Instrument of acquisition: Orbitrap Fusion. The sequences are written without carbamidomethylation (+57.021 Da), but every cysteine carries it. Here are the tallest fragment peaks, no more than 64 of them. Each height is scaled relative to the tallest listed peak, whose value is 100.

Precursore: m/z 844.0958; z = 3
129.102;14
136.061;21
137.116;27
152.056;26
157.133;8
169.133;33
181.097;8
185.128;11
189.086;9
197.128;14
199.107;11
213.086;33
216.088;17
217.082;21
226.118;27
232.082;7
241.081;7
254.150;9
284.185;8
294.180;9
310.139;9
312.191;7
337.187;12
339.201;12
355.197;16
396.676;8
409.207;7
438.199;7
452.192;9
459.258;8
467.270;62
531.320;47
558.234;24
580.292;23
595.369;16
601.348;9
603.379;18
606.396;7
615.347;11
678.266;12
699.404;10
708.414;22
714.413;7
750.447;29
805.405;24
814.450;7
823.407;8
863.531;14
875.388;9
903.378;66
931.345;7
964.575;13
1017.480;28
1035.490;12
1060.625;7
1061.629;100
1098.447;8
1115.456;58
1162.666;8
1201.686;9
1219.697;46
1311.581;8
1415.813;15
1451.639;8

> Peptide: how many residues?
22 amino acid residues.

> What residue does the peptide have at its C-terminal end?
Lysine, K.

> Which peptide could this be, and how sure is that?
1. IACR[+10.0083]S[+79.9663]PQPDPVGTPTIFK[+8.0142]PQSK[+8.0142] - secure, 99%

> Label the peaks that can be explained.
{"467.270": "y(4)", "603.379": "y(5)", "750.447": "y(6)", "863.531": "y(7)", "964.575": "y(8)", "1061.629": "y(9)", "531.320": "y(9)^2", "1219.697": "y(11)", "1415.813": "y(13)", "708.414": "y(13)^2", "814.450": "y(15)^2", "185.128": "b(2)", "678.266": "b(5)", "903.378": "b(7)", "452.192": "b(7)^2", "1115.456": "b(9)", "558.234": "b(9)^2", "1311.581": "b(11)", "137.116": "y(1)-H2O", "1201.686": "y(11)-H2O", "601.348": "y(11)-H2O^2", "699.404": "y(13)-H2O^2", "580.292": "b(5)-H3PO4", "805.405": "b(7)-H3PO4", "1017.480": "b(9)-H3PO4", "1451.639": "b(13)-H2O", "157.133": "a(2)", "875.388": "a(7)", "169.133": "internal PV-CO", "181.097": "internal TP-H2O", "197.128": "internal PV", "199.107": "internal TP", "213.086": "internal PD", "226.118": "internal PQ", "254.150": "internal PVG", "284.185": "internal FK[+8.0142]", "294.180": "internal PTI-H2O", "310.139": "internal PDP", "312.191": "internal PTI", "355.197": "internal PVGT", "409.207": "internal PDPV", "438.199": "internal PQPD", "459.258": "internal PTIF", "595.369": "internal PTIFK[+8.0142]"}